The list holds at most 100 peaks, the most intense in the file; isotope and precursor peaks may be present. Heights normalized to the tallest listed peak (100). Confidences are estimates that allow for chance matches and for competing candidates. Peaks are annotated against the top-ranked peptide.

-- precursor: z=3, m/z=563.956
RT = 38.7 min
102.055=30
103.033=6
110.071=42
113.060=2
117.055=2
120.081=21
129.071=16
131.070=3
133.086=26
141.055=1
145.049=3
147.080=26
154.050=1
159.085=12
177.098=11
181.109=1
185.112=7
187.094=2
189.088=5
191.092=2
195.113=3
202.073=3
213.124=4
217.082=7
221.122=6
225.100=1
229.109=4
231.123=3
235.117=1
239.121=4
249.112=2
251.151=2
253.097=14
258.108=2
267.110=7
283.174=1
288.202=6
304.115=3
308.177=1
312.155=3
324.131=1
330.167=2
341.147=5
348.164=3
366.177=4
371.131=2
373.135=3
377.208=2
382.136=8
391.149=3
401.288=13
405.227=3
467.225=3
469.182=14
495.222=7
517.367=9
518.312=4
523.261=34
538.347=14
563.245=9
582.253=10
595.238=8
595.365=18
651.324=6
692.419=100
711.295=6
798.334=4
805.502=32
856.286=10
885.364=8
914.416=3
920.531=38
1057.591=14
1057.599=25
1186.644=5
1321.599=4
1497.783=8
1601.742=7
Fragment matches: E immonium = 102.06, H immonium = 110.07, internal-SE-CO = 189.09, internal-SE = 217.08, internal-HL = 251.15, internal-EH = 267.11, y2 = 288.20, b3 = 304.12, internal-ESL-H2O = 312.16, internal-ESL = 330.17, internal-HDL = 366.18, b4-H2O = 373.14, internal-EHD = 382.14, b4 = 391.15, y3 = 401.29, internal-LPGH = 405.23, internal-SLEH = 467.23, internal-LEHD = 495.22, internal-PGHLL = 518.31, y4 = 538.35, y5 = 595.37, y6 = 692.42, y7 = 805.50, b8 = 885.36, y8 = 920.53, y9 = 1057.59, y10 = 1186.64, y13-H2O = 1497.78
Best match: SSESLEHDLPGHLLR
Confidence: 0.99
Competing matches: n/a
Modified residues: none; Molecular formula: C72H116N22O25; Intensity explained: 52%; Bond coverage: 11 of 14; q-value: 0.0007; Precursor neutral mass: 1688.846 Da

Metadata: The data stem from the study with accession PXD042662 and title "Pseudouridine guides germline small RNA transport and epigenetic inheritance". Biological source: Arabidopsis thaliana. Recorded for this sample: extract: anti-GFP immunoprecipitation. Cleavage enzyme: trypsin. Run on Orbitrap Exploris 480.